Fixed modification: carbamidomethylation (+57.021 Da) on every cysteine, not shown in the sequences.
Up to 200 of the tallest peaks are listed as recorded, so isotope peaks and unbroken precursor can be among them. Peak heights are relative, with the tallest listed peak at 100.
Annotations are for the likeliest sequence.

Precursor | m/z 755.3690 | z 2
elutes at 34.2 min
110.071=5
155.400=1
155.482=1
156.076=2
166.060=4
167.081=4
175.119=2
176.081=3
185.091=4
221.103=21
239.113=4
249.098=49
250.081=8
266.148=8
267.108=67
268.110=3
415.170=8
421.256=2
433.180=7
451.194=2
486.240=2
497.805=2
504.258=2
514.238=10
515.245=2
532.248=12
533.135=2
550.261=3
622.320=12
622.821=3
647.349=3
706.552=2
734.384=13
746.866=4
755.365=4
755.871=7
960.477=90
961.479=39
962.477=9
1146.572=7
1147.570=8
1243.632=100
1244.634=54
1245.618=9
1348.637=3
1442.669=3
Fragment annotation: y1 at 175.119, y3 at 421.256, y5 at 647.349, y6 at 734.384, y8 at 960.477, y10 at 1146.572, y11 at 1243.632, y11²⁺ at 622.320, b2 at 267.108, b4 at 451.194, b5 at 550.261, b2-H2O at 249.098, b4-H2O at 433.180, b5-H2O at 532.248, a2 at 239.113, p²⁺ at 755.365, internal PS-H2O at 167.081, internal PS at 185.091, Imm-H at 110.071, b2 13C at 268.110, y11²⁺ 13C at 622.821, p²⁺ 13C at 755.871, y8 13C at 961.479, y8 13C2 at 962.477, y10 13C at 1147.570, y11 13C at 1244.634
Interpretation: EHPSVPESPEFVR
Match confidence: 99%
Modified residues: none; Elemental formula: C67H100N18O22; Calculated mass: 1508.7260 Da; Mass error: -1.7 ppm; Backbone bonds with an ion: 8 of 12; Source protein: StAR-related lipid transfer protein 7, mitochondrial (STARD7, Q9NQZ5); Location: 251-263; Measured neutral mass: 1508.723 Da; Order not fixed by the main ion series: E1-H2, P6-E7, P9-E10, F11-V12

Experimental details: The sample originates from Homo sapiens. Method used for fragmentation: HCD.